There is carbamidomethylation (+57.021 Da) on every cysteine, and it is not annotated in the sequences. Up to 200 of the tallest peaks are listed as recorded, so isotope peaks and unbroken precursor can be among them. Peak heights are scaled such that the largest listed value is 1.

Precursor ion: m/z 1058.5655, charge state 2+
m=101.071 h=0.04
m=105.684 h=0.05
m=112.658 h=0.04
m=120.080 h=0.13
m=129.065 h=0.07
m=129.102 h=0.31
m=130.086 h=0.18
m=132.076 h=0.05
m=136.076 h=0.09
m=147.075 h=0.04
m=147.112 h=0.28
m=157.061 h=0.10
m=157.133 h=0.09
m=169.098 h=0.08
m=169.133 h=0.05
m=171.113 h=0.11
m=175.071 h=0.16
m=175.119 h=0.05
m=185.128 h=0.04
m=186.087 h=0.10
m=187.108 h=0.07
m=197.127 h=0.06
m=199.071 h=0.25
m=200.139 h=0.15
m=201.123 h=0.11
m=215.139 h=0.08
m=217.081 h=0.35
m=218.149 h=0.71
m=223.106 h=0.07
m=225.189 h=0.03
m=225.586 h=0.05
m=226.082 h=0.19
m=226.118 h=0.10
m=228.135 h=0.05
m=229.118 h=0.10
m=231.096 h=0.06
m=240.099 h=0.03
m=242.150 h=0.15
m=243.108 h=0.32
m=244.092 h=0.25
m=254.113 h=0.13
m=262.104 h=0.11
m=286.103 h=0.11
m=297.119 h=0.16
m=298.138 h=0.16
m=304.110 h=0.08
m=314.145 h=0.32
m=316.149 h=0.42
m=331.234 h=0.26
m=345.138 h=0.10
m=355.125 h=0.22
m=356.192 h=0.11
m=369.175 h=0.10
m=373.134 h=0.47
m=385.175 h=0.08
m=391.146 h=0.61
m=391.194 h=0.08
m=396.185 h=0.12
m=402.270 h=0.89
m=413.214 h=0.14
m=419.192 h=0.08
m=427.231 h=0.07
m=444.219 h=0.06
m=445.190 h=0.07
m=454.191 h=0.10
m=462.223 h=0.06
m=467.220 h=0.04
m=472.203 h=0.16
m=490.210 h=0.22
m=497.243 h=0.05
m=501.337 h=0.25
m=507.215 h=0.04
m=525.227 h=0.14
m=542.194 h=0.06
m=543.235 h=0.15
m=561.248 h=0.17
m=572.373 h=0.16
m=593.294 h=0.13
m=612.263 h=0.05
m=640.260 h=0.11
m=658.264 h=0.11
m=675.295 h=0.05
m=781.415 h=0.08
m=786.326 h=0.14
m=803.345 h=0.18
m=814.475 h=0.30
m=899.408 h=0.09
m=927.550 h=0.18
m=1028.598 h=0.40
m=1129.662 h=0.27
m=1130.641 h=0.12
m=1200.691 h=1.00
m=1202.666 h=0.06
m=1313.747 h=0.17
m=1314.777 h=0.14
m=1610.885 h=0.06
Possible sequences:
- SSSEVANQIATTLNQAVAIAK (confidence 0.99)
Mods: none
Elemental formula: C89H154N26O33
Calculated monoisotopic mass: 2115.1172 Da
Backbone bonds with an ion: 18 of 20
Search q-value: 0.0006
Precursor neutral mass: 2115.116 Da
Order not shown by the fragments: N14-Q15
Explained peaks: 1200.69 y12, 402.27 y4, 218.15 y2, 391.15 b4, 373.13 b4-H2O, 316.15 internal-SEV, 1028.60 y10, 217.08 internal-SE, 314.15 internal-ANQ, 243.11 internal-NQ, 129.10 y1-H2O, 814.48 y8, 147.11 y1, 1129.66 y11, 331.23 y3, 501.34 y5, 244.09 b3-H2O, 199.07 internal-SE-H2O, 490.21 b5, 927.55 y9, 130.09 y1-NH3, 803.35 b8, 561.25 b6, 472.20 b5-H2O, 298.14 internal-SEV-H2O, 572.37 y6, 175.07 b2, 543.24 b6-H2O, 200.14 y2-H2O, 242.15 internal-QI, 413.21 internal-VANQ, 786.33 b8-NH3, 286.10 internal-SSE-H2O, 658.26 b7-NH3, 201.12 y2-NH3, 171.11 internal-VA, 262.10 b3, 356.19 internal-NQI, 186.09 internal-AN, 229.12 internal-EV, 157.06 b2-H2O, 157.13 internal-IA-CO, 899.41 b9-NH3, 304.11 internal-SSE, 215.14 internal-TL, 427.23 internal-ANQI, 197.13 internal-TL-H2O, 675.30 b7, 228.14 internal-LN, 101.07 immonium Q, 185.13 internal-IA, 147.08 a2

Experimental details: Enzyme used for proteolysis: trypsin. Measured on Q Exactive. Note that fragments of known charge are reported as if singly charged.